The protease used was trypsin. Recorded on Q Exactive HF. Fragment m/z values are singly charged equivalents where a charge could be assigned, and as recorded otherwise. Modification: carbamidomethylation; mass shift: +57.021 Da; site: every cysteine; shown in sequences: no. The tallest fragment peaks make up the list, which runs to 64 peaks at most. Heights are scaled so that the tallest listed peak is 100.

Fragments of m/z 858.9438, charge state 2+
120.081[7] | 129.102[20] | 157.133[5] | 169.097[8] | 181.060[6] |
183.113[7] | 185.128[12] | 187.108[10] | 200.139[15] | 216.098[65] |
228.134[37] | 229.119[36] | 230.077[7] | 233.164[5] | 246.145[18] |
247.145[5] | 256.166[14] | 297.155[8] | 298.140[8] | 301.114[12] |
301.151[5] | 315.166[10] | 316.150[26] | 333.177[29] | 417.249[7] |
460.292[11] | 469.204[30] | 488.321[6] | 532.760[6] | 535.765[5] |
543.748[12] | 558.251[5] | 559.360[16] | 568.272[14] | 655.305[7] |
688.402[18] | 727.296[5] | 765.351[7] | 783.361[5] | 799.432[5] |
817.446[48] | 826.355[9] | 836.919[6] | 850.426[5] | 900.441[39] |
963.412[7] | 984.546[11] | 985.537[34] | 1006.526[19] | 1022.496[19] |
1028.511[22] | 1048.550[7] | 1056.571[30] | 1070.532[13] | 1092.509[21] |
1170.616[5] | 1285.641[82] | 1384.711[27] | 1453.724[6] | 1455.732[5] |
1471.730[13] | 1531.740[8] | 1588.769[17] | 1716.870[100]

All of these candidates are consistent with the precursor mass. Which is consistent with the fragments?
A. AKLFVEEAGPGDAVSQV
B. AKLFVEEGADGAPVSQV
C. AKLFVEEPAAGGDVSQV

C, namely AKLFVEEPAAGGDVSQV.

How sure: 0.99
Explained peaks:
- Imm-F, 120.081
- int PA, 169.097
- b2-NH3, 183.113
- int VS, 187.108
- b2, 200.139
- int SQ, 216.098
- y2-H2O, 228.134
- y2-NH3, 229.119
- int GGD, 230.077
- y2, 246.145
- int FV, 247.145
- int PAAG, 297.155
- int EPA, 298.140
- int AGGD, 301.114
- y3-H2O, 315.166
- y3-NH3, 316.150
- y3, 333.177
- b4, 460.292
- int PAAGGD, 469.204
- int KLFV, 488.321
- b5, 559.360
- b6, 688.402
- b7-H2O, 799.432
- b7, 817.446
- prec-NH3 2+, 850.426
- y10, 900.441
- b9, 985.537
- b10, 1056.571
- b12, 1170.616
- b13, 1285.641
- b14, 1384.711
- b15-H2O, 1453.724
- b15, 1471.730
- prec, 1716.870